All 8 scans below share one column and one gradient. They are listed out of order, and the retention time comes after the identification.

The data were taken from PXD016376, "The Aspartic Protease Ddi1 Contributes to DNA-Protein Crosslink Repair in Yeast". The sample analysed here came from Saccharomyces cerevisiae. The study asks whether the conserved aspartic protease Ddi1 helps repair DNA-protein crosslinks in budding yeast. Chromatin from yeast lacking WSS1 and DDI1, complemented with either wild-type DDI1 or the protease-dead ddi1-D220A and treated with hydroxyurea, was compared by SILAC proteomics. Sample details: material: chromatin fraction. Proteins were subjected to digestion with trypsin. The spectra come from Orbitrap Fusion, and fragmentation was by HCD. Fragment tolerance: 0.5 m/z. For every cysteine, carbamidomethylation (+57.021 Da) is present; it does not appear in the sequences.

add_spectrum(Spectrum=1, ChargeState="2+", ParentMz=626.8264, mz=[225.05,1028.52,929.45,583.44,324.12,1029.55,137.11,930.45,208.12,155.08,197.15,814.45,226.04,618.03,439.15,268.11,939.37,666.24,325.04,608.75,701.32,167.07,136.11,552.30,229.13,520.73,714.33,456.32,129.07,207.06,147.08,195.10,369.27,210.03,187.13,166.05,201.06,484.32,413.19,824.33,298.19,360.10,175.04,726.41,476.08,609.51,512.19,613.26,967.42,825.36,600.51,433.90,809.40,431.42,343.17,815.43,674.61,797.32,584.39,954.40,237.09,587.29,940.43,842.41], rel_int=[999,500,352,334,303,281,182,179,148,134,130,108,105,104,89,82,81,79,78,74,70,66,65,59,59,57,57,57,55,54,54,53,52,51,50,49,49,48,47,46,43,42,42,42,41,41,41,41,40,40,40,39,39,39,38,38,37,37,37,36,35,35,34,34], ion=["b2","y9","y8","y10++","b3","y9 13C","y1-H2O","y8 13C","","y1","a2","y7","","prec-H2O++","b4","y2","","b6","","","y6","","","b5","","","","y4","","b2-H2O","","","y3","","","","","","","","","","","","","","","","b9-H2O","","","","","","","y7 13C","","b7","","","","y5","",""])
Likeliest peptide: SHVDINMSTIK(+8) 0.99
Recorded at 30.9 min

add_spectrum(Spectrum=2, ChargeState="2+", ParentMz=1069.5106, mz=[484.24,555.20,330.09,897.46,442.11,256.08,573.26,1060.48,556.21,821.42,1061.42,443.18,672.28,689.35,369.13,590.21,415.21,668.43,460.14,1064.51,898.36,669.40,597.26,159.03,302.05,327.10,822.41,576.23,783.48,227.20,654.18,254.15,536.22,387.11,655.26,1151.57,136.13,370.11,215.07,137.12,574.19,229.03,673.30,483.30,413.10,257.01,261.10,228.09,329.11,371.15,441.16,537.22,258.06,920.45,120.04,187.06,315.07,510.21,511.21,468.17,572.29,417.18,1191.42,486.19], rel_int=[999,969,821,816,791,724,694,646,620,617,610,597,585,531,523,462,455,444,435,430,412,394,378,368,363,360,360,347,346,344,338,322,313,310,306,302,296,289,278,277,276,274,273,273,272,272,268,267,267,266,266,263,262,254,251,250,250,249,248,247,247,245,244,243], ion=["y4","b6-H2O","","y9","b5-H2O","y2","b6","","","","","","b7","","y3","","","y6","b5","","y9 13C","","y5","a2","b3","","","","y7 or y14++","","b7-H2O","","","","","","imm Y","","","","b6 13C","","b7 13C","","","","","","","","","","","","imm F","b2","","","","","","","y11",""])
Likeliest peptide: DADGTLVQFMYGGDAIDITK(+8) 0.99
Recorded at 74.5 min

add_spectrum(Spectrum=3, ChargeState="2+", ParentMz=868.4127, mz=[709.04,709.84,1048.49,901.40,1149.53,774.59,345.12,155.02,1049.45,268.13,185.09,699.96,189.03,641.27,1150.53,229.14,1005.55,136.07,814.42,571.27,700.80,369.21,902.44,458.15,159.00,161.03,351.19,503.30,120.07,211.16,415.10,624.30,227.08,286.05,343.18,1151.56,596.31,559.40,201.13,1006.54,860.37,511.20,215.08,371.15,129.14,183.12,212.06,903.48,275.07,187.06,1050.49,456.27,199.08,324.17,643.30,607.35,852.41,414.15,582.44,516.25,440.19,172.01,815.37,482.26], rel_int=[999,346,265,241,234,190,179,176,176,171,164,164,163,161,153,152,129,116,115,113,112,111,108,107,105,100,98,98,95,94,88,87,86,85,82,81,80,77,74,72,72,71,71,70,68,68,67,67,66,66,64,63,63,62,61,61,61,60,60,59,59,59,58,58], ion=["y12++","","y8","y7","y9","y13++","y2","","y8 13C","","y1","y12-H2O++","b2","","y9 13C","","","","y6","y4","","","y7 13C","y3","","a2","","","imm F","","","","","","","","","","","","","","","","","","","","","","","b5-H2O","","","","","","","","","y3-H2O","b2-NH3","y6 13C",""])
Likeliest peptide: GMMPGLTFSNELICR(+10) 0.99
Recorded at 62.6 min

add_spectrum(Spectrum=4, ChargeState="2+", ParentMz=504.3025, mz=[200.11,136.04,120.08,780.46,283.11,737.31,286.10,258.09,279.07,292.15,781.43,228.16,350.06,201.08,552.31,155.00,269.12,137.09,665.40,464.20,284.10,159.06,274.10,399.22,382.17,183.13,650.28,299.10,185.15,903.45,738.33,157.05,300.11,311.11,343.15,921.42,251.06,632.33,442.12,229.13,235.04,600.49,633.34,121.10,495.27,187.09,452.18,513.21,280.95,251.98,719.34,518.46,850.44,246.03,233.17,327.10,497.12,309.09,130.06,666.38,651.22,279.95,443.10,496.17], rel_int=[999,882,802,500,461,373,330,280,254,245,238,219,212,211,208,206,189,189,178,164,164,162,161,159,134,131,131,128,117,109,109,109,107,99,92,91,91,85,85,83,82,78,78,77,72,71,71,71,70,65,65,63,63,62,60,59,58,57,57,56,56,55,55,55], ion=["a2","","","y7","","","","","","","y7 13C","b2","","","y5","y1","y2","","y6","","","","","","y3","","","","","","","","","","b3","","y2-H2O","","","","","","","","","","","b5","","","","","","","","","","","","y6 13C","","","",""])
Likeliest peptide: NIDIGLLNK(+8) 0.99
Recorded at 48.7 min

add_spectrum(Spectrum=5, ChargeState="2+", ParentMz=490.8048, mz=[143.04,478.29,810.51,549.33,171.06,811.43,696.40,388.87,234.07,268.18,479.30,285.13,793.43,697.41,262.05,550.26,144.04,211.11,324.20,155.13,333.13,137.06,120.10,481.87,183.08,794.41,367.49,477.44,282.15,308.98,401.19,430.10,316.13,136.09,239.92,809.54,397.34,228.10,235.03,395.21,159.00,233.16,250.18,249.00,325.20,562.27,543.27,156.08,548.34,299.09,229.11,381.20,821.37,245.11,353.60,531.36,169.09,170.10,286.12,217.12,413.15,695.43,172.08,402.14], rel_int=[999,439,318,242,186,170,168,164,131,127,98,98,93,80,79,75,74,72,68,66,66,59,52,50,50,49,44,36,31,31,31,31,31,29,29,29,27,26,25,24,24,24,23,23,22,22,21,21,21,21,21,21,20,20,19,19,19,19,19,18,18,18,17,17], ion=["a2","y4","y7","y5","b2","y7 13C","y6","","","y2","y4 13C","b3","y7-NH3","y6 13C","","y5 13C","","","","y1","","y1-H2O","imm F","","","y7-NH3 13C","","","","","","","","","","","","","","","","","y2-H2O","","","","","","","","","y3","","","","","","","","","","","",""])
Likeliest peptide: GINFAPILK(+8) 0.99
Recorded at 52.3 min

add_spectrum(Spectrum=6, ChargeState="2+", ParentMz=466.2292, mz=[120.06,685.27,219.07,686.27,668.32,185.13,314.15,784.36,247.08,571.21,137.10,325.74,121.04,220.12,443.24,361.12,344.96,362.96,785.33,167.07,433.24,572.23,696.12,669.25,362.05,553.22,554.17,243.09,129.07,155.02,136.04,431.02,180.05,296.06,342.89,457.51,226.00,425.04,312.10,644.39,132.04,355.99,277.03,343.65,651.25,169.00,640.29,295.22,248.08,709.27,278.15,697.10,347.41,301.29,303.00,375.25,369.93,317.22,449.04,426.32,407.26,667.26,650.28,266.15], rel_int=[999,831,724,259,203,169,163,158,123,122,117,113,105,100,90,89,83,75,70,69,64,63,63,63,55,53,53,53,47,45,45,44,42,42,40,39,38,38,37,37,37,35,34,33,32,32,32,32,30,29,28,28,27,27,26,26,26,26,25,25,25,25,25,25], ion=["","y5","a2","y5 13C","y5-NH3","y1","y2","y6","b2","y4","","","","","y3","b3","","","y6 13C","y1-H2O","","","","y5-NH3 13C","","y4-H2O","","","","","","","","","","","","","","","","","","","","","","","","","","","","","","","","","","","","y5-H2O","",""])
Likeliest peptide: FVNQEER(+10) 0.99
Recorded at 11.3 min

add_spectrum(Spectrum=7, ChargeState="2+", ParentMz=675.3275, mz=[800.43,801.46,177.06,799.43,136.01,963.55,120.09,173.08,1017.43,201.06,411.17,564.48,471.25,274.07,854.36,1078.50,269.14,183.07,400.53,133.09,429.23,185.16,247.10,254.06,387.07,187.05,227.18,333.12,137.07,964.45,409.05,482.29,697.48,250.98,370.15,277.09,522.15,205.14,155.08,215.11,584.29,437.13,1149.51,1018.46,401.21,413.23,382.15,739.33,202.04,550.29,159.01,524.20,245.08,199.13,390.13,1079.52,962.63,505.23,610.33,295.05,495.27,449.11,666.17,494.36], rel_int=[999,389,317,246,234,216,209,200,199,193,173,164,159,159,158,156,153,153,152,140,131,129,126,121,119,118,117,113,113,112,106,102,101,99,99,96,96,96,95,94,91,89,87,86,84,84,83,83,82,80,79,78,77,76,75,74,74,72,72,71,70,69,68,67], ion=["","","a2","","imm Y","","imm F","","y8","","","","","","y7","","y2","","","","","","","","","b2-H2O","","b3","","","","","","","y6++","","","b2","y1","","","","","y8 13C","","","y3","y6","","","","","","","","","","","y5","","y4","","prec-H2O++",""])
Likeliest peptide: GFQYDEDLLNK(+8) 0.99
Recorded at 47.9 min

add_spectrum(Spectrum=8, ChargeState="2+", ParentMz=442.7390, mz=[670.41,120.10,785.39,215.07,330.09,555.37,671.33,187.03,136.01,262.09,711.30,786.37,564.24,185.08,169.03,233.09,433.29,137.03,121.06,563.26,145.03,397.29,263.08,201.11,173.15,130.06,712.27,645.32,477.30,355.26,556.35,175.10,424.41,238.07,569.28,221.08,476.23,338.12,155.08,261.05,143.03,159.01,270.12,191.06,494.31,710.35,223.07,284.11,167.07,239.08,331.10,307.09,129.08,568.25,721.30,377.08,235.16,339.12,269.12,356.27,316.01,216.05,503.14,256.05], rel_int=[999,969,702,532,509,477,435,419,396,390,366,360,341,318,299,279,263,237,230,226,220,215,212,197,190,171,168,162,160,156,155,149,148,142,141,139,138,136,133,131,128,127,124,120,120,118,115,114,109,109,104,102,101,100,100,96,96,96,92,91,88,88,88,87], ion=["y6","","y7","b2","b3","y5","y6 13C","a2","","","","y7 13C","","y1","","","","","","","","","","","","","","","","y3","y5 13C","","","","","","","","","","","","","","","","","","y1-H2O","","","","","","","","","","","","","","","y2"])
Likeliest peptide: VDDISVAR(+10) 0.99
Recorded at 26.4 min